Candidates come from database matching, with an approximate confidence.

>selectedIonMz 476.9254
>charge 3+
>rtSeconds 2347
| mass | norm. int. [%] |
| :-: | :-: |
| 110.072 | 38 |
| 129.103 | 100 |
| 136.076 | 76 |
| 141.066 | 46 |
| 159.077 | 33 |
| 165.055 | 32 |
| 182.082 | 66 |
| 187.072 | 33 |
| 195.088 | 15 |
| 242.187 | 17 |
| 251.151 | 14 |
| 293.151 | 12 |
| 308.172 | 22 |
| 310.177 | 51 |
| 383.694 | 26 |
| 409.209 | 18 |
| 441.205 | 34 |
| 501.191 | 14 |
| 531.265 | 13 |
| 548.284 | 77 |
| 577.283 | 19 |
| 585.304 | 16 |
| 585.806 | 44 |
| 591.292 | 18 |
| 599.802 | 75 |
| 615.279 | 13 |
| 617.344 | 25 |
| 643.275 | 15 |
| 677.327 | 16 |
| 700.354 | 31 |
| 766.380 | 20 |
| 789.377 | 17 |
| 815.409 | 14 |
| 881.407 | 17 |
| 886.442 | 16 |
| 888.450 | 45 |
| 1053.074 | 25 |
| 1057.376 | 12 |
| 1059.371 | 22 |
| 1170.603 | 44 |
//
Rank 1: RLYDEKQQHIV
Confidence: probable
Matched intensity: 25% | Cleavages seen: 4 of 10 | From protein: E3 ubiquitin-protein ligase Mdm2 (MDM2, Q00987) | Residues: 65-75 | Neutral mass: 1427.754 Da | Order not fixed by the main ion series: R1-D4, K6-Q8, I10-V11
Peak labels:
  110.07 imm H
  136.08 imm Y
  531.27 b(8)(2+)
  548.28 b(4)
  591.29 b(9)-NH3(2+)
  599.80 b(9)(2+)
  677.33 b(5)

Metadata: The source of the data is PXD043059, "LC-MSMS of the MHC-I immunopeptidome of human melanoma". Taxon: Homo sapiens. Sample details: extract: MHC class I immunoprecipitated peptides. Protease digestion: not performed. What were the spectra measured on? orbitrap.